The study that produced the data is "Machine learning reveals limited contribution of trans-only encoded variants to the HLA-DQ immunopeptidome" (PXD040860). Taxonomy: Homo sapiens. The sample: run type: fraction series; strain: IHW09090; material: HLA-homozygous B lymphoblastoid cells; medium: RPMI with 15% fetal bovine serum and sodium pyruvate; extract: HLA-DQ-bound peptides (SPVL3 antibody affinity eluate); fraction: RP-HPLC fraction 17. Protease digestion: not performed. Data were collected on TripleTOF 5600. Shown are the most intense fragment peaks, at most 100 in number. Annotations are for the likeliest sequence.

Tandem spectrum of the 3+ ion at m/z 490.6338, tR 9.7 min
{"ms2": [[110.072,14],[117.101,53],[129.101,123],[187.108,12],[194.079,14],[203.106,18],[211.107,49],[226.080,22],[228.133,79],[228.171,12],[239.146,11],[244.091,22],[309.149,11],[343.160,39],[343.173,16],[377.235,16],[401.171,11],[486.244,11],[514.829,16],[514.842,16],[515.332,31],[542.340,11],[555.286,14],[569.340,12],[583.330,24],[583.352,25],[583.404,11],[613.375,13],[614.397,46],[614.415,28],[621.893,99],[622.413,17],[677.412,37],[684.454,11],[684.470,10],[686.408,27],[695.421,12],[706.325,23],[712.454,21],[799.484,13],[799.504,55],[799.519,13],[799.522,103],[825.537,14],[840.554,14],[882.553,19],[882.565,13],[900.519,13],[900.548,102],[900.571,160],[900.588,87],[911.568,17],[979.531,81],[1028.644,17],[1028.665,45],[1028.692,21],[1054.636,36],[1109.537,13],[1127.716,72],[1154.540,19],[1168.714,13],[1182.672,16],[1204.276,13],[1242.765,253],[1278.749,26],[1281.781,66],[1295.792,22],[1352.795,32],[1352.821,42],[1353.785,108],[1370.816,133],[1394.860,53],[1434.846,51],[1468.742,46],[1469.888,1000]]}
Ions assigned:
211.107,b2-NH3
228.133,b2
343.160,b3
514.829,y10++
515.332,y5
583.330,b11-NH3++
613.375,y12-NH3++
614.397,y6
799.519,y8
882.553,y9-H2O
900.571,y9
1028.665,y10
1127.716,y11
1182.672,b11
1242.765,y12
1281.781,b12
1352.795,y13-H2O
1353.785,y13-NH3
1370.816,y13
1394.860,b13
1469.888,prec
Ranked matches:
- VQDVKTGKVRAVIG: 99%
Molecular formula: C64H116N20O19 | Monoisotopic mass: 1468.8726 Da | Precursor error: +4.8 ppm | Backbone bonds with an ion: 11 of 13 | Protein match: Major vault protein (MVP, Q14764) | Position in protein: 390-403 | Neutral mass: 1468.880 Da | Residues whose order the peaks leave open: G7-K8, R10-A11